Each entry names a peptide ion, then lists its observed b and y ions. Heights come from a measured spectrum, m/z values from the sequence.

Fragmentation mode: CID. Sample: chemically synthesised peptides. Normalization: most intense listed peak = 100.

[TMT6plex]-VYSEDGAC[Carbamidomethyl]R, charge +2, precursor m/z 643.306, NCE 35
329.239 11 b1
463.208 100 y4
492.302 8 b2
578.235 14 y5
579.334 5 b3
707.278 3 y6
708.377 15 b4
794.310 8 y7
823.404 100 b5
880.425 7 b6
951.462 16 b7
957.373 29 y8
1111.493 6 b8

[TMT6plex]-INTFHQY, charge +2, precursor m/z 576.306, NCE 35
310.140 5 y2
343.254 1 b1
421.740 24 b5^2
447.199 7 y3
457.297 1 b2
485.769 100 b6^2
558.345 7 b3
695.315 2 y5
705.413 25 b4
842.472 38 b5

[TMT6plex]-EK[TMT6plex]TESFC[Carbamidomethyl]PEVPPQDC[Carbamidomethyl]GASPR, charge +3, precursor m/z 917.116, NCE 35
359.213 3 b1
409.263 1 b3^2
473.784 5 b4^2
487.262 8 y5
494.219 5 y9^2
517.300 3 b5^2
542.746 39 y10^2
590.834 3 b6^2
592.280 2 y11^2
647.293 15 y6
656.801 13 y12^2
670.850 32 b7^2
705.328 4 y13^2
716.471 1 b2
719.376 2 b8^2
762.320 8 y7
783.897 83 b9^2
785.343 3 y14^2
817.518 2 b3
833.432 91 b10^2
858.877 1 y15^2
881.958 29 b11^2
890.378 8 y8
946.561 3 b4
987.431 11 y9
994.514 3 b13^2
1033.593 2 b5
1052.027 5 b14^2
1084.484 100 y10
1180.661 6 b6
1183.552 7 y11
1196.067 5 y19^2
1239.588 3 b18^2
1288.114 3 b19^2
1312.595 1 y12
1340.692 9 b7
1409.648 14 y13
1566.787 2 b9
1569.678 2 y14
1665.856 17 b10
1803.779 1 y16

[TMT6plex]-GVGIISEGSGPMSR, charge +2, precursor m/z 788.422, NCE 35
287.192 6 b1
386.260 7 b2
443.282 12 b3
490.244 6 y4
510.743 1 y10^2
547.266 3 y5
556.366 20 b4
567.285 1 y11^2
595.795 1 y12^2
634.298 5 y6
645.330 3 y13^2
669.450 21 b5
691.319 28 y7
756.482 100 b6
820.362 5 y8
885.524 17 b7
907.394 16 y9
942.546 6 b8
1020.478 13 y10
1029.578 7 b9
1086.599 14 b10
1133.562 5 y11
1190.583 16 y12
1289.652 4 y13
1314.693 3 b12
1401.724 7 b13

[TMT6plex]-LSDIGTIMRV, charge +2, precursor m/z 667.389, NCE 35
343.254 11 b1
405.228 1 y3
430.286 4 b2
518.312 2 y4
545.313 100 b3
608.850 27 b9^2
619.360 4 y5
676.381 5 y6
715.419 4 b5
789.465 94 y7
816.466 10 b6
904.492 4 y8
929.551 10 b7
991.524 22 y9
1060.591 5 b8

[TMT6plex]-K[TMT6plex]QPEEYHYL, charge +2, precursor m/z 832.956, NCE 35
432.224 4 y3
471.295 3 b4^2
535.816 8 b5^2
587.428 5 b1
595.287 4 y4
617.348 22 b6^2
685.877 100 b7^2
715.487 10 b2
724.330 2 y5
767.409 42 b8^2
941.582 5 b4
950.425 5 y7
1070.625 11 b5
1233.688 14 b6